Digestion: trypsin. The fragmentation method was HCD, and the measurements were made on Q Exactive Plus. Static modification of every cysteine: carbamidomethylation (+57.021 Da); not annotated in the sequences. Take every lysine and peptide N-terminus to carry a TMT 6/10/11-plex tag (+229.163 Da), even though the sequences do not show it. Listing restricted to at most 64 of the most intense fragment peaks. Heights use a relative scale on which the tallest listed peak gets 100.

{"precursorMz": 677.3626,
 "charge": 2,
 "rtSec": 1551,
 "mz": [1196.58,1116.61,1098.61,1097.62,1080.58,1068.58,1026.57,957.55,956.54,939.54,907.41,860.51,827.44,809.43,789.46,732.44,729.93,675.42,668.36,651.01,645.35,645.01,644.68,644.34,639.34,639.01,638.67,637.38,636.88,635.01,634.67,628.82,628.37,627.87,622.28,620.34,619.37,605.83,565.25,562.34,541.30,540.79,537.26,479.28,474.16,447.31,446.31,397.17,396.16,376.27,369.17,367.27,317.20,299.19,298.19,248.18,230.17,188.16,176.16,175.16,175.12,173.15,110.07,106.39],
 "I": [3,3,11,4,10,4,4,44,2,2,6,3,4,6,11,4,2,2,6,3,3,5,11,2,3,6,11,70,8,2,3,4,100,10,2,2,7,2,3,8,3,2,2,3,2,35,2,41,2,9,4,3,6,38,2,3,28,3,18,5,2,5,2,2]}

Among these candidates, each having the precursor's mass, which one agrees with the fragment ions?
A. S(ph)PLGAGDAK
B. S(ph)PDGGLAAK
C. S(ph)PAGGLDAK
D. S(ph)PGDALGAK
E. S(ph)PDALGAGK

C
b and y ions with a match: 9 for A, 7 for B, 13 for C, 7 for D and 5 for E.

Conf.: 99%
Fragment matches:
- cleaved tag, 230.17
- a1+, 369.17
- y1+, 376.27
- b1+, 397.17
- y2+, 447.31
- y8++, 479.28
- a3+, 537.26
- y3+, 562.34
- b3+, 565.25
- b4+, 622.28
- precursor-H3PO4++, 628.37
- precursor-H2O++, 668.36
- y4+, 675.42
- y5+, 732.44
- y6+, 789.46
- b7-H3PO4+, 809.43
- y7+, 860.51
- b7+, 907.41
- y8-H2O+, 939.54
- y8+, 957.55